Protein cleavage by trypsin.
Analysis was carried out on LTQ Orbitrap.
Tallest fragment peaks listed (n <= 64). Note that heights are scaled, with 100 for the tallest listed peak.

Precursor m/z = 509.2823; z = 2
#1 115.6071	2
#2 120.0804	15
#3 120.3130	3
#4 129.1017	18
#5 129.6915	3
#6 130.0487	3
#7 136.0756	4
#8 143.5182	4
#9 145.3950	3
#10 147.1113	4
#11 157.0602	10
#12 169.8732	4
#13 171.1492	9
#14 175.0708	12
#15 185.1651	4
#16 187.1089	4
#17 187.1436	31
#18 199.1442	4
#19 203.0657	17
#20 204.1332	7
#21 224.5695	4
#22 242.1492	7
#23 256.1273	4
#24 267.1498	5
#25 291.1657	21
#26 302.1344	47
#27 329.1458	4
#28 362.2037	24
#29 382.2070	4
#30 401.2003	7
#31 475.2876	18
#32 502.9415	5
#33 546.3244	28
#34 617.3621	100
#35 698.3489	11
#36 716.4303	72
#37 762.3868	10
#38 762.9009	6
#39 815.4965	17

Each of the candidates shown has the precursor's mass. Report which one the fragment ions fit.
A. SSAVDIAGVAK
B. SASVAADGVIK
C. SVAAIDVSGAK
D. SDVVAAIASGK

D

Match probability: 0.99
Interpreted peaks: 129.1017 is y1-H2O, 147.1113 is y1, 171.1492 is int(VV-CO), 175.0708 is a2, 187.1089 is y2-NH3, 199.1442 is int(VV), 203.0657 is b2, 204.1332 is y2, 242.1492 is int(VAA), 291.1657 is y3, 302.1344 is b3, 362.2037 is y4, 401.2003 is b4, 475.2876 is y5, 546.3244 is y6, 617.3621 is y7, 716.4303 is y8, 815.4965 is y9